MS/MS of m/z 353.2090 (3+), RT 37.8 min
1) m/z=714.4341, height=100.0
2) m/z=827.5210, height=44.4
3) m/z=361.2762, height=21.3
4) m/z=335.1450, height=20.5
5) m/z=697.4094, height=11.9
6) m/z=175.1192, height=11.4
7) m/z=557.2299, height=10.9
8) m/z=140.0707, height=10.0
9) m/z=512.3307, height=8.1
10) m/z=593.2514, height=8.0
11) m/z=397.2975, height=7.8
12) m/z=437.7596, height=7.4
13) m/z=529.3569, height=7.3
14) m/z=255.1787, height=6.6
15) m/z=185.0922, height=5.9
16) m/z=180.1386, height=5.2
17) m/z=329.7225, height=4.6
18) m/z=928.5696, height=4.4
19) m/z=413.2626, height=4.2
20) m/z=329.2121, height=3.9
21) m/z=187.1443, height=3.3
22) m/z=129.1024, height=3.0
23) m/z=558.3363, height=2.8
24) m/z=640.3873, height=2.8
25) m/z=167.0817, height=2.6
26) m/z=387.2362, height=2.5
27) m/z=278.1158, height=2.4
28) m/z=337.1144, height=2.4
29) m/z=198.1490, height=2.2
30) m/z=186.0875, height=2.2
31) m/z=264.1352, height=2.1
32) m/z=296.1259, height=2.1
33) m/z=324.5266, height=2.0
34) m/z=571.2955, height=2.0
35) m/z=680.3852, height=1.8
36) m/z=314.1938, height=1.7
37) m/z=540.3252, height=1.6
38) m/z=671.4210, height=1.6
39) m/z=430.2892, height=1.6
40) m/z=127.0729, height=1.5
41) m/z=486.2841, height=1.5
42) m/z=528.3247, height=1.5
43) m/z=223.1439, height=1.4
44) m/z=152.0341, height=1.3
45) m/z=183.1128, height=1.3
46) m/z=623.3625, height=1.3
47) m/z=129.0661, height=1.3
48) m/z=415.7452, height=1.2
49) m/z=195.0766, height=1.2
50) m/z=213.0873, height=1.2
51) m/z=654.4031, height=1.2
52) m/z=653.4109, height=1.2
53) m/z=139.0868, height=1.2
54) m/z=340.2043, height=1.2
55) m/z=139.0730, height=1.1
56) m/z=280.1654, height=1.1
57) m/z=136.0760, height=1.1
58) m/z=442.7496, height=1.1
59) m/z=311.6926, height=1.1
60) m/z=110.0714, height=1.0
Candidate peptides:
1) ETLGQVVRR (prob. 0.99)
Mods: none; Elemental formula: C44H80N16O14; Calculated mass: 1056.6040 Da; Cleavages seen: 7 of 8; Source protein: RAS protein activator like-3 (RASAL3, Q86YV0); Taxon: Homo sapiens; Observed mass: 1056.605 Da
What each peak is: 175.1192 y1, 430.2892 y3, 529.3569 y4, 329.2121 y5++, 714.4341 y6, 827.5210 y7, 928.5696 y8, 314.1938 y2-NH3, 413.2626 y3-NH3, 512.3307 y4-NH3, 640.3873 y5-NH3, 697.4094 y6-NH3, 213.0873 b2-H2O, 186.0875 int(GQ)

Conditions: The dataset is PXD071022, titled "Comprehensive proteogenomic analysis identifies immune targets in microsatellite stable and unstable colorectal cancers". This sample is of Homo sapiens origin. The sample: material: primary tumor tissue (colon); clinical group: colorectal adenocarcinoma; extract: HLA class I peptides (W6/32 immunoprecipitation). No digest: the peptides were measured without adding a protease. Which instrument? Orbitrap Ascend.